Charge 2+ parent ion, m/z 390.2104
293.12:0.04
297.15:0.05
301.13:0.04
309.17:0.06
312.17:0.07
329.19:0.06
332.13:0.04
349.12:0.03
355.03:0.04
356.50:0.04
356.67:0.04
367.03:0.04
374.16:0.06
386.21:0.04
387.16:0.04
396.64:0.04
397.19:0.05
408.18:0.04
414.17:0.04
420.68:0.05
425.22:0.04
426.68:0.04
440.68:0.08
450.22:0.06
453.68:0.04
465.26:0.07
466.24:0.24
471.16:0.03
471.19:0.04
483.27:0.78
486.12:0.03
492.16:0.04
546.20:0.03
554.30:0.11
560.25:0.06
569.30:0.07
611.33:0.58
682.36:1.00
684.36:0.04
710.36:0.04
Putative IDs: {"PAGAPGPGR": 0.99}
Elemental formula: C33H54N12O10; Calculated monoisotopic mass: 778.4086 Da; Protein match: Immunoglobulin superfamily member 8 (IGSF8, Q969P0); Location: 349-357; Species: Homo sapiens; Measured neutral mass: 778.406 Da; Termini: one end was not made by the enzyme
Peak annotations:
297.15  b4
312.17  y3-NH3
329.19  y3
386.21  y4
466.24  y5-NH3
483.27  y5
554.30  y6
611.33  y7
682.36  y8

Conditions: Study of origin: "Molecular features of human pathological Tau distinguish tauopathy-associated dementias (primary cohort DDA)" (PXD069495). In terms of species, the sample is from Homo sapiens. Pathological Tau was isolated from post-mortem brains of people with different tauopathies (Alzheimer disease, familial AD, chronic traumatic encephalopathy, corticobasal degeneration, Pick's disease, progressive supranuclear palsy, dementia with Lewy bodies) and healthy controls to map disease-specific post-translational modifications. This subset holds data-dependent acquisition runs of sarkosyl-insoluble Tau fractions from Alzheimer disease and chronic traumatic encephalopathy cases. The sample: material: cerebral cortex; clinical group: chronic traumatic encephalopathy; extract: sarkosyl-insoluble fraction. The peptides result from digestion with trypsin. The experiment used timsTOF Pro as its mass spectrometer.